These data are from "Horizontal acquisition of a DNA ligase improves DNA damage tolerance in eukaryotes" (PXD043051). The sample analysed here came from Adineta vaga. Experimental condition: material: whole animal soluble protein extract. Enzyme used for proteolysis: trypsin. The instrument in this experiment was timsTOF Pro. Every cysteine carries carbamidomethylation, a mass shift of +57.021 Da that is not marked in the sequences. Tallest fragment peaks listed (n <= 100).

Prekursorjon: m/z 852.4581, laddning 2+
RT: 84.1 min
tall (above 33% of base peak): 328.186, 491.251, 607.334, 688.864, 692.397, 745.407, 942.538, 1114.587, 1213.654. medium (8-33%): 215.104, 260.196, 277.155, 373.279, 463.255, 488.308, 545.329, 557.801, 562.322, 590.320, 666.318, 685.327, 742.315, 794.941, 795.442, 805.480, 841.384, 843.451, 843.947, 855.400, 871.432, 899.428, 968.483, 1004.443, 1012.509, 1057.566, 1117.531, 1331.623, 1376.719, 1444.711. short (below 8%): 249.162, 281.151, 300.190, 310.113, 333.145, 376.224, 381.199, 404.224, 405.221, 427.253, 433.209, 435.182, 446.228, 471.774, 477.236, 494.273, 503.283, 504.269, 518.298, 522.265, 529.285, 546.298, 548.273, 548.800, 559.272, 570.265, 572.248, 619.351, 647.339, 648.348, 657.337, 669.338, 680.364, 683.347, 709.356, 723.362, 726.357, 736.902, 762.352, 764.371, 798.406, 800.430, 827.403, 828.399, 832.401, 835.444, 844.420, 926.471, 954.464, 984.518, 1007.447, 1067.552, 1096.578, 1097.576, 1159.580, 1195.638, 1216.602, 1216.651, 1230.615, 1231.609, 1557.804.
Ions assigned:
m/z 260.196: y2 +IK
m/z 373.279: y3 +I
m/z 488.308: y4 +D
m/z 545.329: y5 +G
m/z 692.397: y6 +F
m/z 805.480: y7 +I
m/z 942.538: y8 +H
m/z 471.774: y8 2+
m/z 1057.566: y9 +D
m/z 529.285: y9 2+
m/z 1114.587: y10 +G
m/z 557.801: y10 2+
m/z 1213.654: y11 +V
m/z 607.334: y11 2+
m/z 1376.719: y12 +Y
m/z 688.864: y12 2+
m/z 745.407: y13 2+ +L
m/z 794.941: y14 2+ +V
m/z 215.104: b2 +DV
m/z 328.186: b3 +L
m/z 491.251: b4 +Y
m/z 590.320: b5 +V
m/z 647.339: b6 +G
m/z 899.428: b8 +DH
m/z 1012.509: b9 +I
m/z 1159.580: b10 +F
m/z 1216.602: b11 +G
m/z 1331.623: b12 +D
m/z 666.318: b12 2+
m/z 1444.711: b13 +I
m/z 1557.804: b14 +I
m/z 463.255: y8-NH3 2+
m/z 1096.578: y10-H2O
m/z 1195.638: y11-H2O
m/z 300.190: a3
m/z 562.322: a5
m/z 871.432: a8
m/z 984.518: a9
m/z 843.451: prec-H2O 2+
m/z 843.947: prec-NH3 2+
m/z 277.155: int(LY)
m/z 310.113: int(GDH)
m/z 376.224: int(VLY)
m/z 433.209: int(IFGD)
m/z 795.442: y14 2+ isotope
m/z 1097.576: y10-H2O isotope
Matches:
1. DVLYVGDHIFGDIIK - almost certain, 99%
Mods: none; Elemental formula: C80H122N18O23; Monoisotopic mass: 1702.8930 Da; Intensity explained: 80%; Cleavages seen: 14 of 14; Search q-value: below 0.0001; Precursor neutral mass: 1702.902 Da